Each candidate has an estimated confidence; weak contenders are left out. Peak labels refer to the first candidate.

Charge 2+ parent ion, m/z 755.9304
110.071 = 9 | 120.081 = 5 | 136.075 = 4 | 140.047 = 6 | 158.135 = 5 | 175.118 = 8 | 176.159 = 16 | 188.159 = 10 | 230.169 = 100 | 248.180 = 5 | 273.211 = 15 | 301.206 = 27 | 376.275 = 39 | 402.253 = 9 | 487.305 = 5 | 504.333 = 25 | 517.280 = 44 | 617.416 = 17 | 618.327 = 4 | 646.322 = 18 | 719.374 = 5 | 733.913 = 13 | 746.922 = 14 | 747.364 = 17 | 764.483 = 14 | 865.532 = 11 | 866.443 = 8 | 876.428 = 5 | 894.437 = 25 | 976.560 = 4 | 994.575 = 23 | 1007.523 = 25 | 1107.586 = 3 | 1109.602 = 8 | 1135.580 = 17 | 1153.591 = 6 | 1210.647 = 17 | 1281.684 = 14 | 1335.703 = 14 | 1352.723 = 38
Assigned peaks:
* 376.275 = y1
* 504.333 = y2
* 617.416 = y3
* 764.483 = y4
* 865.532 = y5
* 994.575 = y6
* 1109.602 = y7
* 1210.647 = y8
* 301.206 = b1
* 402.253 = b2
* 517.280 = b3
* 646.322 = b4
* 747.364 = b5
* 894.437 = b6
* 1007.523 = b7
* 1135.580 = b8
* 487.305 = y2-NH3
* 976.560 = y6-H2O
* 876.428 = b6-H2O
* 273.211 = a1
* 618.327 = a4
* 719.374 = a5
* 866.443 = a6
* 1107.586 = a8
* 746.922 = prec-H2O^2
* 120.081 = imm. F
* 230.169 = cleaved tag
Ranking:
* (tmt)-ATDQ(deam)TFLQK(tmt)	0.99
Molecular formula: C62[13C]8H113N13[15N]2O21; Calculated mass: 1509.8445 Da; Mass error: +1.2 ppm; Explained intensity: 77%; Cleavages seen: 8 of 8; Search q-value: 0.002; Organism: Nematostella vectensis; Observed mass: 1509.846 Da; Order not shown by the fragments: none

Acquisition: Biological source: Nematostella vectensis. Proteolysis was carried out with trypsin. Instrument for these spectra: Q Exactive.